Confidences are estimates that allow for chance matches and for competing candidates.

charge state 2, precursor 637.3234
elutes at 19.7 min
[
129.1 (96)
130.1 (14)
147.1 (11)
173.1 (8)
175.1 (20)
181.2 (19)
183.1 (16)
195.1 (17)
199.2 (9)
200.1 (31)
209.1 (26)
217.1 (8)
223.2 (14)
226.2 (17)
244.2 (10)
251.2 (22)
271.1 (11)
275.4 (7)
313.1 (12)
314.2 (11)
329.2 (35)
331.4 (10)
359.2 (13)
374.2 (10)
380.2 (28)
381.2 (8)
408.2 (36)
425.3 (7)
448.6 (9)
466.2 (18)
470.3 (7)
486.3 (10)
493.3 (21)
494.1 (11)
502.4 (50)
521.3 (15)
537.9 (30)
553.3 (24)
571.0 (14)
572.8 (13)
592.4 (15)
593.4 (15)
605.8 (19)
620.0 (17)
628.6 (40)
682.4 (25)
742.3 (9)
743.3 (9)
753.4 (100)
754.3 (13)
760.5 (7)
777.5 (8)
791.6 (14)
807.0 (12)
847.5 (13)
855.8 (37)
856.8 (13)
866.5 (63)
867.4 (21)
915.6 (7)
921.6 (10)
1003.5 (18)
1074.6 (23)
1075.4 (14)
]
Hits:
* AQAHLAESHPGR [99%]
Elemental formula: C53H84N20O17 | Precursor error: -0.1 ppm | Bond coverage: 9 of 11 | Neutral mass: 1272.632 Da
Peak assignments: y1 175.1, b2-17 183.1, b2 200.1, b3 271.1, y3 329.2, a4 380.2, b4 408.2, y4 466.2, a5 493.3, y9(2+) 502.4, b5 521.3, y10(2+) 537.9, y5 553.3, b6 592.4, prec-18(2+) 628.6, y6 682.4, y7 753.4, y7 M+1 754.3, y8 866.5, y8 M+1 867.4, y9 1003.5, y10 1074.6

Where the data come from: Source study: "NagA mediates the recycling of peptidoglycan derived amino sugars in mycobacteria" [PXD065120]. The sample under study is from Mycolicibacterium smegmatis. Proteins were subjected to digestion with trypsin. Run on Orbitrap Fusion. Fragment m/z values are accurate only to about 0.5.